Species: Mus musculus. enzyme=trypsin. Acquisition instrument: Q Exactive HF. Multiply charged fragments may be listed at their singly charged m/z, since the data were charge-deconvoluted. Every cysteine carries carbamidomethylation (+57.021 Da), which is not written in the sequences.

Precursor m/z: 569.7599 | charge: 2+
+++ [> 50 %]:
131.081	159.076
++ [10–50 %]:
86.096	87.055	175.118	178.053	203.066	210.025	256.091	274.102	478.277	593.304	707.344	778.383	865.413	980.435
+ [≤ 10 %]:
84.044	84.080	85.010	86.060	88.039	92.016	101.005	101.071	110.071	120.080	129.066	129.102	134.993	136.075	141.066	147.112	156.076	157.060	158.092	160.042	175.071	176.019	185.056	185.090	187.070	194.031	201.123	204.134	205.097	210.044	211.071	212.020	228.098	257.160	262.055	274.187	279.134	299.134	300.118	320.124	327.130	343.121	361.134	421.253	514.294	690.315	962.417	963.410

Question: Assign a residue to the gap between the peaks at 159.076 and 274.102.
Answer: The spacing of 115.026 matches aspartate (D), whose residue mass is 115.027.

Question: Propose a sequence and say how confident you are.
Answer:
* SADSANDGFVR | almost certain, 99%

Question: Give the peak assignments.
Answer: 87.055 -> imm N | 88.039 -> imm D | 120.080 -> imm F | 131.081 -> a2 | 141.066 -> b2-H2O | 158.092 -> y1-NH3 | 159.076 -> b2 | 175.071 -> DS-CO internal | 175.118 -> y1 | 185.056 -> DS-H2O internal | 187.070 -> AD internal | 203.066 -> DS internal | 205.097 -> GF internal | 256.091 -> b3-H2O | 257.160 -> y2-NH3 | 274.102 -> b3 | 274.187 -> y2 | 320.124 -> DGF internal | 343.121 -> b4-H2O | 361.134 -> b4 | 421.253 -> y3 | 478.277 -> y4 | 593.304 -> y5 | 690.315 -> y6-NH3 | 707.344 -> y6 | 778.383 -> y7 | 865.413 -> y8 | 963.410 -> y9-NH3 | 980.435 -> y9

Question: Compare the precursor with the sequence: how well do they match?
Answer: The calculated m/z equals 569.7598; accordingly, the error equals +0.2 ppm.

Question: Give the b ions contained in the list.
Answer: b2, b3 and b4.

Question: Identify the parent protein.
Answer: Heterogeneous nuclear ribonucleoprotein F (Hnrnpf, Q9Z2X1), residues 104 to 114.

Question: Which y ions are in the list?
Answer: y1, y2, y3, y4, y5, y6, y7, y8 and y9.